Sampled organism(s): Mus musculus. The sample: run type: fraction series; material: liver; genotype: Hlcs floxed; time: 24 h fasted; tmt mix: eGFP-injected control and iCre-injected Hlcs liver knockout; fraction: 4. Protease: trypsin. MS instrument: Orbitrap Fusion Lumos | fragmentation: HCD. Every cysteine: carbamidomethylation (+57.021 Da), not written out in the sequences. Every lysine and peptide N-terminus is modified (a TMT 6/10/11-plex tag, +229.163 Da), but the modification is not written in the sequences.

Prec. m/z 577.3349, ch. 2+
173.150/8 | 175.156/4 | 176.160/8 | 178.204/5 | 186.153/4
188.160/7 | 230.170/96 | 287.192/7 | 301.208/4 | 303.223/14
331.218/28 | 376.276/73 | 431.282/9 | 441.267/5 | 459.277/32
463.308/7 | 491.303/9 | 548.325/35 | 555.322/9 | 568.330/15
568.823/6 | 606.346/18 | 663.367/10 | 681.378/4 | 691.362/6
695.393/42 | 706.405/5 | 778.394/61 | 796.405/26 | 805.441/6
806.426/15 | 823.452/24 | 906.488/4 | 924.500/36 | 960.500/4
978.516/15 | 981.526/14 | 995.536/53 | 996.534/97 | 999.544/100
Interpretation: AFAGDSK
Confidence in the match: 0.65
Runners-up: TAAM(+15.99)ASK (0.05); anything else (0.30)
Precursor neutral mass: 1152.655 Da
Identified fragments for the first candidate: 376.276 y1 | 463.308 y2 | 301.208 b1 | 691.362 b5 | 778.394 b6 | 663.367 a5 | 568.330 p-18^2 | 568.823 p-17^2 | 230.170 intact tag